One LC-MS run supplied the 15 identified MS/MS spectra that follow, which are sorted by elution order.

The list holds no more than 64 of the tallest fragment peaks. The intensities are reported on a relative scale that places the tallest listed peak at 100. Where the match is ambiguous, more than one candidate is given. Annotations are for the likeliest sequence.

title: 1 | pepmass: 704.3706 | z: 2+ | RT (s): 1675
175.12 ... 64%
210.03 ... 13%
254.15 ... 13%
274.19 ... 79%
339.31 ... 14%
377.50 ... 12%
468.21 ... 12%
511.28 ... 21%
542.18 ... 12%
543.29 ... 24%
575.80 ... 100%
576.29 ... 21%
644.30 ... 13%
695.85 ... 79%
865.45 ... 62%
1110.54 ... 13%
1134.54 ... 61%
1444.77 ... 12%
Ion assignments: y1 +R 175.12 | y2 +V 274.19 | y9 865.45 | y10²⁺ +R 511.28 | y11²⁺ +E 575.80 | b4 543.29 | b11 1134.54 | precursor-NH3²⁺ 695.85
ID: KEERPGPGPGEVR (confidence 0.90)
Monoisotopic mass: 1406.7266 Da
Backbone bonds with an ion: 5 of 12
Observed mass: 1406.727 Da
Residues the ladder does not order: K1-E2, P5-E11

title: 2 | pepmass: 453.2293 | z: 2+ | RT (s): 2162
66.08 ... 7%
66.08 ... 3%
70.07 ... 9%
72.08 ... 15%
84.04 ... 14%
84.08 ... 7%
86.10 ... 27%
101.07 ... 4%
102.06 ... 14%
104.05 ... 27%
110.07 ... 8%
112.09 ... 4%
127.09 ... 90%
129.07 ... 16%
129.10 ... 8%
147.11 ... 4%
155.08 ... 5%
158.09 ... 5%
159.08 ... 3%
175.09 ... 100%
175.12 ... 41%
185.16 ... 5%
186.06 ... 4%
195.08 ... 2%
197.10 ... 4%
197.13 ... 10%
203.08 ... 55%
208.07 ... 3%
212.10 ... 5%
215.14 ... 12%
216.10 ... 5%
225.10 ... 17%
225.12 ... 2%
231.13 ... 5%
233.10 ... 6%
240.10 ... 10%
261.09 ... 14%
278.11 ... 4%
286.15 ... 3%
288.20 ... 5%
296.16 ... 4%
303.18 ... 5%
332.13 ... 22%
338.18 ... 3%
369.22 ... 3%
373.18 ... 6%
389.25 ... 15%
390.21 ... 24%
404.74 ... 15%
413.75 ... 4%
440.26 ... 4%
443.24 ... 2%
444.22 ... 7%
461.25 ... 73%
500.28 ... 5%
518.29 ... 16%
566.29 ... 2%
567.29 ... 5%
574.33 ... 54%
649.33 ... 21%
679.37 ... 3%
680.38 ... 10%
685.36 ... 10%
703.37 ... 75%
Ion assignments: y1 +R 175.12 | y2 +Q 303.18 | y3 +S 390.21 | y4 +A 461.25 | y4²⁺ 231.13 | y5 +I 574.33 | y6 +E 703.37 | b2 +AM 203.08 | b3 +E 332.13 | y1-NH3 158.09 | y2-NH3 286.15 | y3-NH3 373.18 | y4-H2O 443.24 | y6-H2O 685.36 | a2 175.09 | precursor-H2O²⁺ 444.22 | internal AS 159.08 | internal SQ 216.10 | internal ME-CO 233.10 | internal ME 261.09 | E-H2O immonium 84.04 | L/I immonium 86.10 | Q immonium 101.07 | E immonium 102.06 | M immonium 104.05 | R-NH3 immonium 112.09
ID: AMEIASQR (confidence 0.99)
Monoisotopic mass: 904.4437 Da
Backbone bonds with an ion: 6 of 7
Observed mass: 904.444 Da
Residues the ladder does not order: A1-M2

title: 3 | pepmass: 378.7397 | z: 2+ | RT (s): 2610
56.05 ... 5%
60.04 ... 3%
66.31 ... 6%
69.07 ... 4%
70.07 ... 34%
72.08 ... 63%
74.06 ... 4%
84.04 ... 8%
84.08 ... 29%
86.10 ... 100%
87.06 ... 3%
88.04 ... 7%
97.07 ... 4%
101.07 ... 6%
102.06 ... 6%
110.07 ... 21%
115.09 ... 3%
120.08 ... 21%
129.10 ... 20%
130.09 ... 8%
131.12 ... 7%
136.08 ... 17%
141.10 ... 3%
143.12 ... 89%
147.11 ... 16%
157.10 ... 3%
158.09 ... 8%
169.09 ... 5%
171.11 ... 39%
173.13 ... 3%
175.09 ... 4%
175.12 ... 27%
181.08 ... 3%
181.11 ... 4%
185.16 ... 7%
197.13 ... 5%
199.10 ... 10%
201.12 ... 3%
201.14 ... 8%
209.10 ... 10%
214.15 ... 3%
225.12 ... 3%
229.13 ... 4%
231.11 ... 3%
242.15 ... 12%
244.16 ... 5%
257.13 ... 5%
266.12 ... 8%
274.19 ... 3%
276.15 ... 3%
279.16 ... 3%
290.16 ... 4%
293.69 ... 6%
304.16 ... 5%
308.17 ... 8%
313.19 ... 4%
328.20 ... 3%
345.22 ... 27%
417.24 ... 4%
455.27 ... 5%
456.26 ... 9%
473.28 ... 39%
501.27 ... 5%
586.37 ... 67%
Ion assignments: y1 +R 175.12 | y2 +V 274.19 | y3 +A 345.22 | y4 +Q 473.28 | y5 +L 586.37 | y5²⁺ 293.69 | b2 +AV 171.11 | y1-NH3 158.09 | y3-NH3 328.20 | y4-H2O 455.27 | y4-NH3 456.26 | a2 143.12 | internal LQ-CO 214.15 | internal LQ 242.15 | internal LQA 313.19 | V immonium 72.08 | Q-NH3 immonium 84.04 | L/I immonium 86.10 | Q immonium 101.07
ID: AVLQAVR (confidence 0.98)
Monoisotopic mass: 755.4654 Da
Backbone bonds with an ion: 5 of 6
Observed mass: 755.465 Da
Residues the ladder does not order: A1-V2

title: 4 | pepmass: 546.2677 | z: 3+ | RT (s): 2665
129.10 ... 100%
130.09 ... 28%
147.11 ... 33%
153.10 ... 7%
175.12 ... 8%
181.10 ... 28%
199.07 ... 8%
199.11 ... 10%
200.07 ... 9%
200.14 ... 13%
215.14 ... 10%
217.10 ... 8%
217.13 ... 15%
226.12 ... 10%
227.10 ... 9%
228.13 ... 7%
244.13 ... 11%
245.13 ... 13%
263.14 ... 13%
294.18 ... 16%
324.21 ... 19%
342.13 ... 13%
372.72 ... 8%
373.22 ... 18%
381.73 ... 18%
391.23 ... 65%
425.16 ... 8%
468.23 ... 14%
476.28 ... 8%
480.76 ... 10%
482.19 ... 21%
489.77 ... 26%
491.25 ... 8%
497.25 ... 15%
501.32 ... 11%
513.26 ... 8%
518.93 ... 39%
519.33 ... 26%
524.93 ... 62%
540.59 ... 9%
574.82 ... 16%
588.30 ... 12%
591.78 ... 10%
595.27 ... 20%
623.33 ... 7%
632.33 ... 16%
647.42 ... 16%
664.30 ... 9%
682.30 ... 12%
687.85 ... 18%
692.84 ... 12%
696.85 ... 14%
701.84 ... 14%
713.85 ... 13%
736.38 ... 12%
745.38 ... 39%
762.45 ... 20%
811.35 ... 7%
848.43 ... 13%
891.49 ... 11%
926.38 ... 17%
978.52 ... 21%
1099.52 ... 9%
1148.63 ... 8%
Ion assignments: y1 +K 147.11 | y2 +F 294.18 | y3 +P 391.23 | y4 +K 519.33 | y5 +K 647.42 | y5²⁺ 324.21 | y6 +D 762.45 | y6²⁺ 381.73 | y7 +E 891.49 | y8 +S 978.52 | y8²⁺ 489.77 | y10 +GL 1148.63 | y10²⁺ 574.82 | y11²⁺ +D 632.33 | y12²⁺ +E 696.85 | y13²⁺ +P 745.38 | y13³⁺ 497.25 | y1-H2O 129.10 | y1-NH3 130.09 | y3-H2O 373.22 | y4-H2O 501.32 | y6-H2O²⁺ 372.72 | y8-H2O²⁺ 480.76 | y11-H2O²⁺ 623.33 | y12-H2O²⁺ 687.85 | y13-H2O²⁺ 736.38 | b2-CH4SO 181.10 | b4-CH4SO 425.16 | b5-CH4SO 482.19 | b6-CH4SO 595.27 | b7-CH4SO 682.30 | b8-CH4SO 811.35 | b9-CH4SO 926.38 | a2 217.10 | precursor-CH4SO³⁺ 524.93 | precursor-NH3³⁺ 540.59 | internal PE-CO 199.11 | internal PF-CO 217.13 | internal PE 227.10 | internal DK 244.13 | internal PF 245.13 | internal PED 342.13
ID: M[+15.9949]PEDGLSEDKKPFK (confidence 0.99)
Monoisotopic mass: 1635.7814 Da
Backbone bonds with an ion: 12 of 13
Observed mass: 1635.781 Da
Residues the ladder does not order: G5-L6

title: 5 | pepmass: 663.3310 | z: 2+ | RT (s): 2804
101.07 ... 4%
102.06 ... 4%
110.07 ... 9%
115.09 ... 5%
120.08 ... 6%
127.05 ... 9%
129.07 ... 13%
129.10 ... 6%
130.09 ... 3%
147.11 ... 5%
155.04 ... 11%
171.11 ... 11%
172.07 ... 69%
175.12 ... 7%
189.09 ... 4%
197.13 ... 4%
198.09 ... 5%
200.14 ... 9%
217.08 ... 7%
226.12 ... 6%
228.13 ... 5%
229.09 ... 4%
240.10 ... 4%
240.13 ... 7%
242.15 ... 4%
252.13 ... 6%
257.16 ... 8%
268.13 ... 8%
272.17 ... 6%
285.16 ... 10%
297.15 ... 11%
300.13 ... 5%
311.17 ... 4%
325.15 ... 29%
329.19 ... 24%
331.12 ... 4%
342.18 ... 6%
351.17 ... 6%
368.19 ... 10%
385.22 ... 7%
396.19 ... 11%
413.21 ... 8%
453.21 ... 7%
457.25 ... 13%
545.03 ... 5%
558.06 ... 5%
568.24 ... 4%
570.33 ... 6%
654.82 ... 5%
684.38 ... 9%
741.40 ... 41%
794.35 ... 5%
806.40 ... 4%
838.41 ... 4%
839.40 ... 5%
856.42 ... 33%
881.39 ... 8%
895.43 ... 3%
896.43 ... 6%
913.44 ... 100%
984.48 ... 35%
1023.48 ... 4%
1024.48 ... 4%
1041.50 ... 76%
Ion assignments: y1 +R 175.12 | y2 +P 272.17 | y3 +G 329.19 | y9 856.42 | y10 +Q 984.48 | y11 +G 1041.50 | b3 +GGG 172.07 | b4 +L 285.16 | b5 +G 342.18 | y9-H2O 838.41 | y9-NH3 839.40 | y11-H2O 1023.48 | y11-NH3 1024.48 | b6-NH3 453.21 | a4 257.16 | precursor-NH3²⁺ 654.82 | internal AGP 226.12 | internal GGL 228.13 | internal QGVQ 413.21 | Q immonium 101.07
ID: GGGLGQGVQGDAGPR (confidence 0.95)
Monoisotopic mass: 1324.6484 Da
Backbone bonds with an ion: 7 of 14
Observed mass: 1324.647 Da
Residues the ladder does not order: G7-A12

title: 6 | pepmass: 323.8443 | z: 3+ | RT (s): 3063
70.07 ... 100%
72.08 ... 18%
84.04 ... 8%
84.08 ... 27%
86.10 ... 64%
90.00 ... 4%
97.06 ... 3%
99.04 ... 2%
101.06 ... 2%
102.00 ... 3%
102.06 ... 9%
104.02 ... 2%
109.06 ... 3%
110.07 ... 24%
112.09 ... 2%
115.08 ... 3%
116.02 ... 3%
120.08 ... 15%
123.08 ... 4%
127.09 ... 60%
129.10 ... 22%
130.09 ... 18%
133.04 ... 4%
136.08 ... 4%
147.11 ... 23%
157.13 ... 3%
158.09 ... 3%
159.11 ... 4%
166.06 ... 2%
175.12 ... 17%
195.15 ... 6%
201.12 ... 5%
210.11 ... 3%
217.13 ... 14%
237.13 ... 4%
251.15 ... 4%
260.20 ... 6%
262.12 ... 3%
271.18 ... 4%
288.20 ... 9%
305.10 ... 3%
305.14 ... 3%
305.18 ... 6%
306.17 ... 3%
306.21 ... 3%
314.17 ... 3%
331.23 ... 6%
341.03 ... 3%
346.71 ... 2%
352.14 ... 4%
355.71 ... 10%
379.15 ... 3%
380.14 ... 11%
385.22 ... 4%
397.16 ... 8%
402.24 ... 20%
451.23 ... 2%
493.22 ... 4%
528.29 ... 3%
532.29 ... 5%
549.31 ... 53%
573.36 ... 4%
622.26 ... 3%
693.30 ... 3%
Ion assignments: y1 +K 147.11 | y2 +L 260.20 | y3 +A 331.23 | y5 +LE 573.36 | y6²⁺ +H 355.71 | b3 +C[+57.0215]VH 397.16 | y1-H2O 129.10 | y1-NH3 130.09 | y6-H2O²⁺ 346.71 | b3-H2O 379.15 | a1 133.04 | internal LEA 314.17 | internal HLEA 451.23 | V immonium 72.08 | E-H2O immonium 84.04 | K-NH3 immonium 84.08 | L/I immonium 86.10 | E immonium 102.06 | H immonium 110.07
ID: C[+57.0215]VHLEALK (confidence 0.99)
Monoisotopic mass: 968.5113 Da
Backbone bonds with an ion: 5 of 7
Observed mass: 968.511 Da
Residues the ladder does not order: C1-V2, L4-E5

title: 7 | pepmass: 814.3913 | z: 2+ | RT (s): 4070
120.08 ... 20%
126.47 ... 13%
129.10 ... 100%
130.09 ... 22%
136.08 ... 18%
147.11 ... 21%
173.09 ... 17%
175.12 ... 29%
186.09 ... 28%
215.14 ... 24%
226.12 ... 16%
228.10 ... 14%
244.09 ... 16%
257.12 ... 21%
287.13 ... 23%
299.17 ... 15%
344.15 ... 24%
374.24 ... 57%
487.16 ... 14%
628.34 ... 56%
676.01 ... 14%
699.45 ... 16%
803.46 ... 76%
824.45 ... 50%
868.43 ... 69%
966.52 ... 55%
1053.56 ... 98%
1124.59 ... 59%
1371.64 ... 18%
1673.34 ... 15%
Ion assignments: y1 +K 147.11 | y3 +NL 374.24 | y8 803.46 | y9 +Y 966.52 | y10 +S 1053.56 | y11 +A 1124.59 | y13 +SC[+57.0215] 1371.64 | b3 +AAN 257.12 | b4 +S 344.15 | y1-H2O 129.10 | y1-NH3 130.09 | b5-NH3 487.16 | internal AN 186.09 | internal TL 215.14 | Y immonium 136.08
ID: AANSC[+57.0215]ASYGGTTLNLK (confidence 0.99)
Monoisotopic mass: 1626.7672 Da
Backbone bonds with an ion: 8 of 15
Observed mass: 1626.768 Da
Residues the ladder does not order: A1-N3, G9-L13, N14-L15

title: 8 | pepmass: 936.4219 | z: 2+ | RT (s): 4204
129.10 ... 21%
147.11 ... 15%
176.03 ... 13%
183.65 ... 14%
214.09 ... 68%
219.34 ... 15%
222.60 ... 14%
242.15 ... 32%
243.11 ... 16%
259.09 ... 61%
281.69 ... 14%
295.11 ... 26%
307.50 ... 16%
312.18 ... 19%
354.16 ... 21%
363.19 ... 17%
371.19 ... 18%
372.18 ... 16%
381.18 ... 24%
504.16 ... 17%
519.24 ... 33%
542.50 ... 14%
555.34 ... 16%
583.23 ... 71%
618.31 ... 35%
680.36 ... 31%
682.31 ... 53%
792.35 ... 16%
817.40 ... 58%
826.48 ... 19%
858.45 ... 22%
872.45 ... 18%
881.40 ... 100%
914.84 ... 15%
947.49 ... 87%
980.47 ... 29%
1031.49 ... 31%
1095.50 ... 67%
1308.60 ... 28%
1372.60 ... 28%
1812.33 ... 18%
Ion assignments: y1 +K 147.11 | y3 +SM[+15.9949] 381.18 | y5 +SD 583.23 | y6 +V 682.31 | y8 +AQ 881.40 | y9 +V 980.47 | y10 +D 1095.50 | y12 +NY 1372.60 | b2 +EE 259.09 | b3 +L 372.18 | y1-H2O 129.10 | y5-CH4SO 519.24 | y6-CH4SO 618.31 | y7-H2O 792.35 | y8-CH4SO 817.40 | y10-CH4SO 1031.49 | y12-CH4SO 1308.60 | b3-H2O 354.16 | internal LQ 242.15 | internal QN 243.11
ID: EELQNYDVAQVSDSM[+15.9949]K (confidence 0.99)
Monoisotopic mass: 1870.8255 Da
Backbone bonds with an ion: 10 of 15
Observed mass: 1870.829 Da
Residues the ladder does not order: N5-Y6, A9-Q10, S12-D13, S14-M15

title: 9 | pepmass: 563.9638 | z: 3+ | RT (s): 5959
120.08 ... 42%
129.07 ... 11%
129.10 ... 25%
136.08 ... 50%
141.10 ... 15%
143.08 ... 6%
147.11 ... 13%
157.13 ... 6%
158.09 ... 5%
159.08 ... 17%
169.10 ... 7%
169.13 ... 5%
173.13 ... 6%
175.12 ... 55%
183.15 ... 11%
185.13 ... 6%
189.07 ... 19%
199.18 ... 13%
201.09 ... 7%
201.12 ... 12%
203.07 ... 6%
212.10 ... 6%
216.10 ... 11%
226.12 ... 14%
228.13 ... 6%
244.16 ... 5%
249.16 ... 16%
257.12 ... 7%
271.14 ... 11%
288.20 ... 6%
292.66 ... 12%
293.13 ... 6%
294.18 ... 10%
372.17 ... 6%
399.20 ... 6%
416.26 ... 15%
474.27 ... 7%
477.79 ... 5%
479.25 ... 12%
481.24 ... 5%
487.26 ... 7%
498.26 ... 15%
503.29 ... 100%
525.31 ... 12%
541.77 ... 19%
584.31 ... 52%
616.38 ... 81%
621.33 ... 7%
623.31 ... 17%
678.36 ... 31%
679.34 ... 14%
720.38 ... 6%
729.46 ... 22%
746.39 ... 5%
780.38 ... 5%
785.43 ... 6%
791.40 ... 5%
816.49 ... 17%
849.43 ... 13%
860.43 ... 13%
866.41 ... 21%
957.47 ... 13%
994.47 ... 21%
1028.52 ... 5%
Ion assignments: y1 +R 175.12 | y2 +L 288.20 | y3 +Q 416.26 | y4 +S 503.29 | y5 +L 616.38 | y6 +L 729.46 | y7 +S 816.49 | b2 +AA 143.08 | b3 +Q 271.14 | b4 +Q 399.20 | b5 +V 498.26 | y1-NH3 158.09 | y9-NH3²⁺ 487.26 | b5-NH3 481.24
ID: AAQQVSDSSSLLSQLR (confidence 0.99)
Monoisotopic mass: 1688.8693 Da
Backbone bonds with an ion: 11 of 15
Observed mass: 1688.870 Da
Residues the ladder does not order: S6-S9

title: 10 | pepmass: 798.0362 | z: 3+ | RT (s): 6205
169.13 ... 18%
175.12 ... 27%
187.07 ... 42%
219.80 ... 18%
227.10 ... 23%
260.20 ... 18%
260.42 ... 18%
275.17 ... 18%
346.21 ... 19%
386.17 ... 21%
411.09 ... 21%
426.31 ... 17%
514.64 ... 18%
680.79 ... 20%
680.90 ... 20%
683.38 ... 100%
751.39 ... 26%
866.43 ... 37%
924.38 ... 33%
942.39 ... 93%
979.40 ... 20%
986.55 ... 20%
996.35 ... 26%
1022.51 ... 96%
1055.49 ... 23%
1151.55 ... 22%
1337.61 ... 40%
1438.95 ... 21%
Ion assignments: y2 +QK 275.17 | y3 +A 346.21 | y6 +YEL 751.39 | y7 +D 866.43 | y9 +GV 1022.51 | y10 +E 1151.55 | y12 +GE 1337.61 | b9 942.39 | b10 +L 1055.49 | b9-H2O 924.38 | internal GE 187.07 | internal PE 227.10
ID: QQPEMAEAGLGEEGVDYELAQK (confidence 0.90)
Monoisotopic mass: 2391.0900 Da
Backbone bonds with an ion: 8 of 21
Observed mass: 2391.087 Da
Residues the ladder does not order: Q1-G9, G11-E12, G14-V15, Y17-L19, Q21-K22

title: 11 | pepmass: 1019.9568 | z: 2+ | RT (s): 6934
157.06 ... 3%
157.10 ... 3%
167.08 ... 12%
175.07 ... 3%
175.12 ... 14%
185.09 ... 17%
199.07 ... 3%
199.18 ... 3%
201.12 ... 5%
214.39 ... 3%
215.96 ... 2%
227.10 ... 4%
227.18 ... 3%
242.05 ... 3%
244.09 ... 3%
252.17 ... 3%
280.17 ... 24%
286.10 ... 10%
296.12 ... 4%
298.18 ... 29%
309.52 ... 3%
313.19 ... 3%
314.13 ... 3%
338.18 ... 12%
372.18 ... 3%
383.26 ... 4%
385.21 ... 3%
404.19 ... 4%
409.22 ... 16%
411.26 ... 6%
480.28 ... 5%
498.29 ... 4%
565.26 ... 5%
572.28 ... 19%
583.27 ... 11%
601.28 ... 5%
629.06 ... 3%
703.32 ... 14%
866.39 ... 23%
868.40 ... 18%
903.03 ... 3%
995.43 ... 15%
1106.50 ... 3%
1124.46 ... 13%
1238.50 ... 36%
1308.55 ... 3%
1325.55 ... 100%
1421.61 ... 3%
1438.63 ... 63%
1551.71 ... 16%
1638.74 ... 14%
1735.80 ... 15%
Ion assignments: y1 +R 175.12 | y2 +Y 338.18 | y3 +A 409.22 | y4 +Y 572.28 | y5 +M 703.32 | y6 +Y 866.39 | y7 +E 995.43 | y8 +E 1124.46 | y9 +N 1238.50 | y10 +S 1325.55 | y11 +L 1438.63 | y12 +L 1551.71 | y13 +S 1638.74 | y14 +P 1735.80 | y14²⁺ 868.40 | b2 +SS 175.07 | b6 601.28 | y11-NH3 1421.61 | b2-H2O 157.06 | b3-H2O 286.10 | b6-H2O 583.27 | internal PS-CO 157.10 | internal PS-H2O 167.08 | internal PS 185.09 | internal LL-CO 199.18 | internal SL 201.12 | internal EP 227.10 | internal LL 227.18 | internal NE 244.09 | internal PSL-H2O 280.17 | internal SEP-H2O 296.12 | internal PSL 298.18 | internal SEP 314.13 | internal PSLL 411.26 | internal PSLLS 498.29
ID: SSEPSLLSNEEYMYAYR (confidence 0.99)
Monoisotopic mass: 2037.8990 Da
Backbone bonds with an ion: 15 of 16
Observed mass: 2037.899 Da
Residues the ladder does not order: none

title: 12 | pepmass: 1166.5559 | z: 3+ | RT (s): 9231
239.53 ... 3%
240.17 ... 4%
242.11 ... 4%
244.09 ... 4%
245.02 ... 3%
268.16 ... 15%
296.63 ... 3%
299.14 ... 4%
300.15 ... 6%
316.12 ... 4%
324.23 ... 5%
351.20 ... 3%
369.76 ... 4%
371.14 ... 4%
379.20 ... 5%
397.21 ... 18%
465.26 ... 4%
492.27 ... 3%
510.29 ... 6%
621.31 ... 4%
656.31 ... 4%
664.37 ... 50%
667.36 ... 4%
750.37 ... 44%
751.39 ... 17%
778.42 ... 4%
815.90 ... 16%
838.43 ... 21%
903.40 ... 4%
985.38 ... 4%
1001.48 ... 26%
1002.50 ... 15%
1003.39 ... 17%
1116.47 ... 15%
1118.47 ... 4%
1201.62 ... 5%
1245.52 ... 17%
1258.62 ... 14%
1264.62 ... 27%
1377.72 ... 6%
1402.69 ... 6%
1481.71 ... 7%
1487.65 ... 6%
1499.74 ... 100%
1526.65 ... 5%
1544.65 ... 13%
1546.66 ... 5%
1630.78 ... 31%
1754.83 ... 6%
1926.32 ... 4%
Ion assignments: y3 +YSK 397.21 | y4 +L 510.29 | y6 +PG 664.37 | y7 +S 751.39 | y8 +S 838.43 | y9 +Y 1001.48 | y11 +SI 1201.62 | y12 +G 1258.62 | y14 +GS 1402.69 | y15 +P 1499.74 | y15²⁺ 750.37 | y16 +M 1630.78 | y16²⁺ 815.90 | b9 1003.39 | b10 +L 1116.47 | b11 +E 1245.52 | b13 +LE 1487.65 | b14 +G 1544.65 | y3-H2O 379.20 | y4-H2O 492.27 | y12-NH3²⁺ 621.31 | y15-H2O 1481.71 | b9-H2O 985.38 | b14-H2O 1526.65 | internal PGS 242.11 | internal DQ 244.09 | internal GPL 268.16 | internal PGSG 299.14 | internal LEG 300.15 | internal DEA 316.12 | internal PLI 324.23
ID: LDDQSEDEALELEGPLIMPGSGSIYSSPGLYSK (confidence 0.99)
Monoisotopic mass: 3496.6443 Da
Backbone bonds with an ion: 16 of 32
Observed mass: 3496.646 Da
Residues the ladder does not order: L1-A9, L12-E13, P15-I17, G20-S21, S23-I24, P28-G29, Y31-K33

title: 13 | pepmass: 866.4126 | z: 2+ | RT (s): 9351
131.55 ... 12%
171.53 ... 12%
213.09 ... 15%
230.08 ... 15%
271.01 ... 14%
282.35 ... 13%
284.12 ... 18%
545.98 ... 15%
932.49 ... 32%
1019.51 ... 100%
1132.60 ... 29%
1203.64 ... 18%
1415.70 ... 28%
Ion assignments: y7 932.49 | y8 +S 1019.51 | y9 +L 1132.60 | y10 +A 1203.64 | y12 +PD 1415.70 | b2 +DN 230.08 | internal PD 213.09 | internal PDA 284.12
ID: DNSPDALSSWEELLR (confidence 0.90)
Monoisotopic mass: 1730.8111 Da
Backbone bonds with an ion: 6 of 14
Observed mass: 1730.811 Da
Residues the ladder does not order: D1-N2, P4-D5, S9-R15

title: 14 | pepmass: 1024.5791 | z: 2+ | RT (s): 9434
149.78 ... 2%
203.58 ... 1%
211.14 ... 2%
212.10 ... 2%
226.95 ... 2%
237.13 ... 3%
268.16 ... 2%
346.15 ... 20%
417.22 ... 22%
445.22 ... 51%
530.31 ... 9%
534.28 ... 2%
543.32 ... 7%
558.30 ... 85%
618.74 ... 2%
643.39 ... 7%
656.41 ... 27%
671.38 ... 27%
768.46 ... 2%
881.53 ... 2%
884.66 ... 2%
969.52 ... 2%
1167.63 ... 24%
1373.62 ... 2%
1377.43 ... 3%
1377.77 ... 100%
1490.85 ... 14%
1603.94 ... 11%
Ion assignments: y5 543.32 | y6 +L 656.41 | y11 1167.63 | y13 +PL 1377.77 | y14 +L 1490.85 | y15 +L 1603.94 | b3 +[-17.0265]-QPH 346.15 | b4 +V 445.22 | b5 +L 558.30 | b6 +L 671.38 | b8 +PL 881.53 | a4 417.22 | a5 530.31 | a6 643.39 | internal LP 211.14 | internal HV 237.13 | internal LPG 268.16
ID: [-17.0265]-QPHVLLPLPTPTDLPGLTR (confidence 0.90)
Monoisotopic mass: 2047.1466 Da
Backbone bonds with an ion: 7 of 18
Observed mass: 2047.144 Da
Residues the ladder does not order: Q1-H3, P7-L8, P9-D13, P15-R19

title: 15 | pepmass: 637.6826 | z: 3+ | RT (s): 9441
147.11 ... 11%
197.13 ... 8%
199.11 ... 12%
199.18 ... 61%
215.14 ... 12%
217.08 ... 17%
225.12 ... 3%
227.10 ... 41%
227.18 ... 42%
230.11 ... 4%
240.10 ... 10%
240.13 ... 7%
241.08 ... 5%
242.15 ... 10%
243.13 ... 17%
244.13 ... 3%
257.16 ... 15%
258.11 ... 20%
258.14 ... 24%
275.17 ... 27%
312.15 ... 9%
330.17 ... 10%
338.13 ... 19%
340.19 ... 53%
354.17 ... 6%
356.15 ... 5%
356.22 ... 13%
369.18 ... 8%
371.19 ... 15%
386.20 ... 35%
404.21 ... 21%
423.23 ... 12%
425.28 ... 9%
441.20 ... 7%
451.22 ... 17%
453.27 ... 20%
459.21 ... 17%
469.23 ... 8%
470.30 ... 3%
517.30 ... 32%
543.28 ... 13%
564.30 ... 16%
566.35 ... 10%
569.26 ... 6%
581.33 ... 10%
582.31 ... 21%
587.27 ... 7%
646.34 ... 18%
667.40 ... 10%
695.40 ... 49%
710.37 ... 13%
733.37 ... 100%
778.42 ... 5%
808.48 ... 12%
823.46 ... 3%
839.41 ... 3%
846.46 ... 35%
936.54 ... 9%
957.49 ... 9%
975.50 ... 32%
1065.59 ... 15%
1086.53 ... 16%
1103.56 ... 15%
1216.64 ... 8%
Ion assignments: y1 +K 147.11 | y2 +Q 275.17 | y3 +E 404.21 | y4 +I 517.30 | y5 +E 646.34 | y6 +S 733.37 | y7 +I 846.46 | y8 +E 975.50 | y9 +Q 1103.56 | y10 +L 1216.64 | y13²⁺ +PEL 778.42 | b2 +LL 227.18 | b3 +E 356.22 | b4 +P 453.27 | b5 +E 582.31 | b6 +L 695.40 | b7 +L 808.48 | b8 +Q 936.54 | b9 +E 1065.59 | y2-H2O 257.16 | y2-NH3 258.14 | y3-H2O 386.20 | y8-H2O 957.49 | y9-NH3 1086.53 | y9-H2O²⁺ 543.28 | b5-H2O 564.30 | a2 199.18 | a4 425.28 | a6 667.40 | internal EP-CO 199.11 | internal LE-CO 215.14 | internal SE 217.08 | internal LE-H2O 225.12 | internal EP 227.10 | internal QE-CO 230.11 | internal QE-H2O 240.10 | internal LQ 242.15 | internal LE 243.13 | internal QE 258.11 | internal EIS-H2O 312.15 | internal EIS 330.17 | internal LEP 340.19 | internal LQE 371.19 | internal EISE 459.21 | internal LEPE 469.23 | internal PELLQ 581.33 | internal PELLQE 710.37
ID: LLEPELLQEISEIEQK (confidence 0.99)
Monoisotopic mass: 1910.0248 Da
Backbone bonds with an ion: 14 of 15
Observed mass: 1910.026 Da
Residues the ladder does not order: none

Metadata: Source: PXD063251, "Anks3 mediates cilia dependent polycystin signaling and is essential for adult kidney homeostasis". This one is from Mus musculus. The protein sample was treated with trypsin for digestion. MS instrument: Q Exactive Plus.